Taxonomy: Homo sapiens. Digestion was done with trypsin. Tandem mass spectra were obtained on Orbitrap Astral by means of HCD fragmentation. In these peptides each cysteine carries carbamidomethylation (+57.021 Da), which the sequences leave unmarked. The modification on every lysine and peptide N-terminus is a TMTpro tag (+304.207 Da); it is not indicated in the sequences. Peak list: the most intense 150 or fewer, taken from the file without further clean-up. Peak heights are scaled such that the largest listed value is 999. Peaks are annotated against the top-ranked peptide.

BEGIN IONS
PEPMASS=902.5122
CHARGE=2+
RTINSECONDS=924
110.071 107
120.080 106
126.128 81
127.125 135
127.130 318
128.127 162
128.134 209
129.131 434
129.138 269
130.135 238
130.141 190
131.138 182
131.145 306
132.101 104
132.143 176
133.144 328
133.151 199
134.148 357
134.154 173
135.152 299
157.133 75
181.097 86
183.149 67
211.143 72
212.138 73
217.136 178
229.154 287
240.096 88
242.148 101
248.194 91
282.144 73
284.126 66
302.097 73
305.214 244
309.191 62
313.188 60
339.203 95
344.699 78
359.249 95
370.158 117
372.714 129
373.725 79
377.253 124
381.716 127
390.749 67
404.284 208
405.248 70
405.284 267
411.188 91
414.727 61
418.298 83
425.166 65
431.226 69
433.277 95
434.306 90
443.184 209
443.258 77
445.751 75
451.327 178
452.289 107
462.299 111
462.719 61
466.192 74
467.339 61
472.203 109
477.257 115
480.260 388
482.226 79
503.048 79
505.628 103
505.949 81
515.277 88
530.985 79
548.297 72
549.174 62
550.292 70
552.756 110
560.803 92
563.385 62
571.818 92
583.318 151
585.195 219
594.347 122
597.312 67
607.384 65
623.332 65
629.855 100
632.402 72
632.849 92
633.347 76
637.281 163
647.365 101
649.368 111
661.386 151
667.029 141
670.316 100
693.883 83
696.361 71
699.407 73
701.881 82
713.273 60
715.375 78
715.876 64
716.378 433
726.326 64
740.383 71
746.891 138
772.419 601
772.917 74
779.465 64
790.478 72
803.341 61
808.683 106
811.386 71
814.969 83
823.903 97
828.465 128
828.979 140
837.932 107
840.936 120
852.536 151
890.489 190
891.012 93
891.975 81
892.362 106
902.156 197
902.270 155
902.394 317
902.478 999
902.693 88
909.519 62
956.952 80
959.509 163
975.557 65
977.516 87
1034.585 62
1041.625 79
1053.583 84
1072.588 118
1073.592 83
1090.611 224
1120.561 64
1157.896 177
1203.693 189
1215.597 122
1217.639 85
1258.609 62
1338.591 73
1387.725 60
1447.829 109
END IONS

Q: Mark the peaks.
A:
229.154	y2 +PI
433.277	b1 +Q
548.297	b2 +D
661.386	b3 +L
890.489	b5 +TQ
977.516	b6 +S
1090.611	b7 +L
1203.693	b8 +I
1447.829	b10 +MI
211.143	y2-H2O
339.203	y3-H2O
452.289	y4-H2O
959.509	b6-H2O
1072.588	b7-H2O
405.284	a1
305.214	whole tag
126.128	reporter
127.125	reporter
127.130	reporter
128.127	reporter
128.134	reporter
129.131	reporter
129.138	reporter
130.135	reporter
130.141	reporter
131.138	reporter
131.145	reporter
132.143	reporter
133.144	reporter
133.151	reporter
134.148	reporter
134.154	reporter
135.152	reporter
1073.592	b7-H2O 13C

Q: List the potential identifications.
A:
1) QDLTQSLIMIQPI	99%

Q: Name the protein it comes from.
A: Protein transport protein Sec23A (SEC23A, Q15436), residues 610 to 622; it is shared, with other genes numbering 1.

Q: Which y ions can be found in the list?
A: y2.